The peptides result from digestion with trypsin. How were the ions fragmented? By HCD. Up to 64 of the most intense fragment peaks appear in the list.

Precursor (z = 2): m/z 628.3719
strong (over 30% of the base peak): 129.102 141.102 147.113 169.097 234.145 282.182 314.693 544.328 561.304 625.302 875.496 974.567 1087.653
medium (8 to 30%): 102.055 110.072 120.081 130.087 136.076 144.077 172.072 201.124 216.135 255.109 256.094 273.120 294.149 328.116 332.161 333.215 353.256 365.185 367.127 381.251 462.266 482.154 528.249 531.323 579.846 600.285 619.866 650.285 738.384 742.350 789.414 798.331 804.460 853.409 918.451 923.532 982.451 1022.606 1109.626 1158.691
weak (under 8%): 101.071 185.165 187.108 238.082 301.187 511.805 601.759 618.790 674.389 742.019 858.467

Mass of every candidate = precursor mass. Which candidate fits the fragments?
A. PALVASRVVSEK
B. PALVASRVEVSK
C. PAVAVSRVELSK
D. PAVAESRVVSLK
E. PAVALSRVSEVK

Answer: B
A count of matched b and y ions gives 12 for A, 18 for B, 10 for C, 7 for D and 8 for E.

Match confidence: almost certain
Peaks accounted for:
m/z 169.097: b2
m/z 875.496: y8
m/z 282.182: b3
m/z 147.113: y1
m/z 234.145: y2
m/z 974.567: y9
m/z 1087.653: y10
m/z 129.102: y1-H2O
m/z 141.102: a2
m/z 544.328: y10++
m/z 923.532: b9
m/z 130.087: y1-NH3
m/z 1022.606: b10
m/z 579.846: y11++
m/z 804.460: y7
m/z 1158.691: y11
m/z 102.055: E immonium
m/z 333.215: y3
m/z 462.266: b9++
m/z 381.251: b4
m/z 353.256: a4
m/z 1109.626: b11
m/z 619.866: prec-NH3++
m/z 216.135: y2-H2O
m/z 511.805: b10++
m/z 187.108: VS internal
m/z 858.467: y8-NH3